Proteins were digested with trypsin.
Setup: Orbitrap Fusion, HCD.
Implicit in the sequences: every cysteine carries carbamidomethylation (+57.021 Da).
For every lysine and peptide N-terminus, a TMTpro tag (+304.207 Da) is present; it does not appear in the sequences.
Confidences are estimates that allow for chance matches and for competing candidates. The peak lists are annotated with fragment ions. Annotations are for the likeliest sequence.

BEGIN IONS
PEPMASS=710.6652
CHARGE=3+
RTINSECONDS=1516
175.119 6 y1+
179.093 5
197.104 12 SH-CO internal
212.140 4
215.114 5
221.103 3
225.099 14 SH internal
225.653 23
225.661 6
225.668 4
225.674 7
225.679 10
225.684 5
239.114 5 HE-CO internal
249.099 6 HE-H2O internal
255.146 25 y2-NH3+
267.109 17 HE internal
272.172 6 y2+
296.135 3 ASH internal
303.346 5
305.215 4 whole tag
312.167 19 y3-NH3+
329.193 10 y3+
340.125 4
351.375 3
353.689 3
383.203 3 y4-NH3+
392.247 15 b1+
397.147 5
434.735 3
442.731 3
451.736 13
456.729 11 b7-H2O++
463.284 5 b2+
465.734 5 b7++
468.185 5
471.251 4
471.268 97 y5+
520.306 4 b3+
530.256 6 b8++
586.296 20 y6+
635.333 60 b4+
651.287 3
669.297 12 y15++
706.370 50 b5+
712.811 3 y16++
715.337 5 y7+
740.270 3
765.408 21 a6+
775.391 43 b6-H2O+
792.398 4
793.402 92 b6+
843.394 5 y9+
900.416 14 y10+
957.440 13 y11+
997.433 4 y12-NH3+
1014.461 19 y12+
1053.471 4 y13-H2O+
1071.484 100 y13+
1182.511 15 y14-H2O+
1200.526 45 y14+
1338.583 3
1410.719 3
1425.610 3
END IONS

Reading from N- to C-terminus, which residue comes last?
R, arginine.

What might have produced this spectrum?
SAGDASHEGGGGGAEDAAGPR
Conf.: near certain, 99%

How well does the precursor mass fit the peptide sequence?
The m/z should be 710.6638 in theory, so the error is +2.0 ppm.

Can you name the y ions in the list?
y1, y2, y3, y5, y6, y7, y9, y10, y11, y12, y13, y14, y15 and y16.